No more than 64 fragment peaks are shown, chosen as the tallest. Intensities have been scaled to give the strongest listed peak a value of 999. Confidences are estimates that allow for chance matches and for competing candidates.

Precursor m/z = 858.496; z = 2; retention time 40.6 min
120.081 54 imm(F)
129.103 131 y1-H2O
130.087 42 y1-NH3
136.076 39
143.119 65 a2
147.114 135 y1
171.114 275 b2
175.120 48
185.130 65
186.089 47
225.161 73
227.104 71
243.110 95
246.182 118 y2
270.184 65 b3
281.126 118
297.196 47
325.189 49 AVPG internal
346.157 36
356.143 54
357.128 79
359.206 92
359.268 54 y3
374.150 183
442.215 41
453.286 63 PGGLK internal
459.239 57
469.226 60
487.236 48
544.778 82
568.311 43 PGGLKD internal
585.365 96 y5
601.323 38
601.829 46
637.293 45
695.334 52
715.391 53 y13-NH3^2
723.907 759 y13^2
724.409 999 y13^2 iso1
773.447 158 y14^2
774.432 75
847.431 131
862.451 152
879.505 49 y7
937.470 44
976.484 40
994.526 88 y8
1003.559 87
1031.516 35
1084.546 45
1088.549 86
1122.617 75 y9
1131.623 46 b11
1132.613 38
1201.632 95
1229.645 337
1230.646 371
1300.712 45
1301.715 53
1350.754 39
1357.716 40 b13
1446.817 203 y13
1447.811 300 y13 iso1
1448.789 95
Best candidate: VAVPGGLKDFFPEIVK
Reliability: 0.99
Other candidates: none close
Modified residues: none; Molecular formula: C83H130N18O21; Theoretical neutral mass: 1714.9658 Da; Source protein: Glycerol-3-phosphate dehydrogenase (DEACI_1302, A0A8S0W7E1); Organism: Acididesulfobacillus acetoxydans; Neutral mass: 1714.977 Da; Termini: one end was not made by the enzyme

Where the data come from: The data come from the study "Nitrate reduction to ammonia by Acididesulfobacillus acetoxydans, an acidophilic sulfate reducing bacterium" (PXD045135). The sample was prepared from Acididesulfobacillus acetoxydans. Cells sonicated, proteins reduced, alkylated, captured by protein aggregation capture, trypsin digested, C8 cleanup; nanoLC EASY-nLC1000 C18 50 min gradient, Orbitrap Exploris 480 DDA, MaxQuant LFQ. Sample conditions: strain: DSM 29876; material: cells; medium: anoxic basal medium with glycerol and yeast extract; time: mid-exponential phase; treatment: nitrate as electron acceptor (20 mM nitrate). For digestion, trypsin was used. Instrument used: Orbitrap Exploris 480. Fragmentation used: HCD.